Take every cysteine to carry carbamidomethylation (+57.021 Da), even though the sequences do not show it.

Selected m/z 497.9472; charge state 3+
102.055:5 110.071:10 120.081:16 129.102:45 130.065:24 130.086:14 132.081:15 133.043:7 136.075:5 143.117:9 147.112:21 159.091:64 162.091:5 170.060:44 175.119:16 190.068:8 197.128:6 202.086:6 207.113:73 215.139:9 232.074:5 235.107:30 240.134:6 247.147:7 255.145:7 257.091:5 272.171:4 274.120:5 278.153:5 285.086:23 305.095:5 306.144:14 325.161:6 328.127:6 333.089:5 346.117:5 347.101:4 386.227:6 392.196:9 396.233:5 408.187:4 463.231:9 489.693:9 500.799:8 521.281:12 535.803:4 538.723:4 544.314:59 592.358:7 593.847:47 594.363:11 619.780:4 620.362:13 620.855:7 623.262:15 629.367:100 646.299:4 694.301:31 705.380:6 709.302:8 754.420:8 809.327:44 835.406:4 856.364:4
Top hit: SFAVSTKPTRLER
Assignment confidence: firm, 99%
Next best: none close
Modified residues: none
Monoisotopic mass: 1490.8205 Da
Precursor mass error: -0.5 ppm
Matched intensity: 42%
Protein match: NPC1-like intracellular cholesterol transporter 1 (Npc1l1, Q6T3U4)
Taxon: Mus musculus
Order not fixed by the main ion series: S1-F2, T6-K7, P8-E12
Peaks accounted for:
102.055 5 E immonium
110.071 10 ?
120.081 16 F immonium
129.102 45 ?
130.065 24 ?
130.086 14 ?
132.081 15 ?
133.043 7 ?
136.075 5 ?
143.117 9 ?
147.112 21 ?
159.091 64 ?
162.091 5 ?
170.060 44 ?
175.119 16 y1
190.068 8 ?
197.128 6 ?
202.086 6 ?
207.113 73 a2
215.139 9 ?
232.074 5 ?
235.107 30 b2
240.134 6 ?
247.147 7 ?
255.145 7 ?
257.091 5 ?
272.171 4 ?
274.120 5 ?
278.153 5 a3
285.086 23 ?
305.095 5 ?
306.144 14 b3
325.161 6 ?
328.127 6 ?
333.089 5 ?
346.117 5 ?
347.101 4 ?
386.227 6 y6^2
392.196 9 ?
396.233 5 y10^3
408.187 4 ?
463.231 9 ?
489.693 9 ?
500.799 8 y8^2
521.281 12 ?
535.803 4 y9-17^2
538.723 4 ?
544.314 59 y9^2
592.358 7 ?
593.847 47 y10^2
594.363 11 ?
619.780 4 ?
620.362 13 y11-18^2
620.855 7 y11-17^2
623.262 15 ?
629.367 100 y11^2
646.299 4 ?
694.301 31 ?
705.380 6 ?
709.302 8 ?
754.420 8 y6-17
809.327 44 ?
835.406 4 ?
856.364 4 ?

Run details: Origin (species): Mus musculus. Recorded for this sample: genotype: wild type; material: intestine; extract: integral membrane fraction (carbonate-extracted); time: adult. The enzyme used for digestion was trypsin.